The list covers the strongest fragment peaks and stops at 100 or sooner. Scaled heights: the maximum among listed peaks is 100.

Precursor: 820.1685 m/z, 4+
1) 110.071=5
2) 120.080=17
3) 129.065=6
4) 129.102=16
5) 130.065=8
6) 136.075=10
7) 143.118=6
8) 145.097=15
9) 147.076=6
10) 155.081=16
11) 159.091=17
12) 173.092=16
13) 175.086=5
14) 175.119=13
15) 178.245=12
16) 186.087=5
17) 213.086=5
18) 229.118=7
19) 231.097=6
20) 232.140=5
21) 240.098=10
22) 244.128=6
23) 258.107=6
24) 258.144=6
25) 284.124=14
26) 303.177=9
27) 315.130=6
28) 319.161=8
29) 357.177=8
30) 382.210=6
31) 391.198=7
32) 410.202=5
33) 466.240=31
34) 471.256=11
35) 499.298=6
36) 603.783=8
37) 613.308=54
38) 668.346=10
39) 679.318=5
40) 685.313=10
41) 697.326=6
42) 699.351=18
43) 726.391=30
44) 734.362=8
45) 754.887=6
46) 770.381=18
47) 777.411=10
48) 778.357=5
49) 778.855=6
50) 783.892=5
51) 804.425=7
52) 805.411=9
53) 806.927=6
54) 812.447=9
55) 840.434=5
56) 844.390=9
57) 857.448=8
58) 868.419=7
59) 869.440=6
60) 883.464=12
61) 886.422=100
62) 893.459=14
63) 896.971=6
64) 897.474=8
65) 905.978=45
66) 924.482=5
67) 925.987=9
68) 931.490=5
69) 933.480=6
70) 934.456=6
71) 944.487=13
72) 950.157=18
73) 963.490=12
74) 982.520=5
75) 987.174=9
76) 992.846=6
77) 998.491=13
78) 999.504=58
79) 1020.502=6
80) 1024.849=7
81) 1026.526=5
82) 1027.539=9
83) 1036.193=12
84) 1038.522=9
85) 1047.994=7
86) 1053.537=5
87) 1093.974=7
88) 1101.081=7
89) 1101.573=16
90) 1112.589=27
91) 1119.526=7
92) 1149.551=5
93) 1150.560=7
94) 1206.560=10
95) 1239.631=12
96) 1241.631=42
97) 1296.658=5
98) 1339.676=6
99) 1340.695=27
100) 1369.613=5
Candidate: not identified
Precursor neutral mass: 3276.645 Da

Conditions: The analysed material came from Prevotella intermedia ATCC 25611 = DSM 20706. Experimental condition: strain: ATCC 25611. Protease used: trypsin. Acquisition was done on Orbitrap Fusion Lumos.